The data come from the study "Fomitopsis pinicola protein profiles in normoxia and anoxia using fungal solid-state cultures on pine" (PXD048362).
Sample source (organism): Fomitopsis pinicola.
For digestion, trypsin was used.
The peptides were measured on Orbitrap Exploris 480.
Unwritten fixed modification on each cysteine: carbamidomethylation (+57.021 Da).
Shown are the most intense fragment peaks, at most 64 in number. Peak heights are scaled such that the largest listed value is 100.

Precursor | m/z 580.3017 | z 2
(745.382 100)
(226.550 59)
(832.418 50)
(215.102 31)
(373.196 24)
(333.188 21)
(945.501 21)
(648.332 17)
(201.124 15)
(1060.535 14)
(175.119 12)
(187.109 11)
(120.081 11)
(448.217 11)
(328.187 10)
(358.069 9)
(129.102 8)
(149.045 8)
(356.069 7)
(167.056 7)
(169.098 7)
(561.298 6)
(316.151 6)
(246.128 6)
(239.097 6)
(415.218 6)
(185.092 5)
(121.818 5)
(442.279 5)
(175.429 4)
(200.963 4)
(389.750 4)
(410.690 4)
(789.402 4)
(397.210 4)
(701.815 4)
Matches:
* VDLSPSLDGTR [secure]
Mods: none
Share of listed intensity explained: 69%
Bonds covered: 9 of 10
Source protein: non-specific serine/threonine protein kinase (FOMPIDRAFT_1021646, S8FUH0)
Order not shown by the fragments: G9-T10
Matched peaks:
175.119  y1
185.092  int(SP)
187.109  a2
201.124  int(LS)
215.102  b2
316.151  int(DLS)
328.187  b3
333.188  y3
373.196  y7^2
397.210  b4-H2O
415.218  b4
448.217  y4
561.298  y5
648.332  y6
745.382  y7
832.418  y8
945.501  y9
1060.535  y10